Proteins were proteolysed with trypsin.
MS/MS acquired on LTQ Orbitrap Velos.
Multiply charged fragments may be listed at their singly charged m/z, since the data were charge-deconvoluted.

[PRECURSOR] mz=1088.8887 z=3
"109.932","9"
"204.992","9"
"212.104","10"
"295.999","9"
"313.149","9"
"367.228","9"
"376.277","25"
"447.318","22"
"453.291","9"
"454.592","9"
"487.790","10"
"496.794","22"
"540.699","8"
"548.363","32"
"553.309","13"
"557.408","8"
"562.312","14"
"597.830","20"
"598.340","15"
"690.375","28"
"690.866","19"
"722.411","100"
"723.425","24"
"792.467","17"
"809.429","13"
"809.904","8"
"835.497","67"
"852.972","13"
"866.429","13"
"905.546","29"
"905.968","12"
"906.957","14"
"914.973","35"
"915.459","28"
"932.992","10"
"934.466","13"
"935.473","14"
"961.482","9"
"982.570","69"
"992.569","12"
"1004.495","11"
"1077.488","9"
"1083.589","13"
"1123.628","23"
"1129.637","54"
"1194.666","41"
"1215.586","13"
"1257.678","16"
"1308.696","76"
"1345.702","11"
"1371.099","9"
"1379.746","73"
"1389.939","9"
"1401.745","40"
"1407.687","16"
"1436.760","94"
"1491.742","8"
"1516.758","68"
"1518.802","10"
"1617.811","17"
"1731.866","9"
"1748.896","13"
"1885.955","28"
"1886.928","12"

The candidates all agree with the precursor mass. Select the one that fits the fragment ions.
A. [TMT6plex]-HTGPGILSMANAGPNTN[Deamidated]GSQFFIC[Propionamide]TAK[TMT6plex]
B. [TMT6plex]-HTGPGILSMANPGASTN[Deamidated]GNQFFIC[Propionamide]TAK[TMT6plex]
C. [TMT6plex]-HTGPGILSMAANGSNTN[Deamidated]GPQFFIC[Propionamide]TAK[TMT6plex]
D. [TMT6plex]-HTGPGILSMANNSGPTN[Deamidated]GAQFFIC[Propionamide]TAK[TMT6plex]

[TMT6plex]-HTGPGILSMANAGPNTN[Deamidated]GSQFFIC[Propionamide]TAK[TMT6plex] (A). Matched ions (b and y): 31 for A, 22 for B, 24 for C and 20 for D.

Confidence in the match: confident
Annotated peaks:
376.277	y1
447.318	y2
548.363	y3
722.411	y4
835.497	y5
982.570	y6
1129.637	y7
1257.678	y8
1401.745	y10
1516.758	y11
1617.811	y12
809.429	y12^2
1731.866	y13
866.429	y13^2
914.973	y14^2
1885.955	y15
367.228	b1
792.467	b6
905.546	b7
992.569	b8
496.794	b8^2
1123.628	b9
562.312	b9^2
1194.666	b10
597.830	b10^2
1308.696	b11
1379.746	b12
690.375	b12^2
1436.760	b13
1748.896	b16
1004.495	b19^2
1215.586	b22^2
905.968	y14-H2O^2
934.466	y15-H2O^2
487.790	b8-H2O^2
553.309	b9-H2O^2
212.104	int PN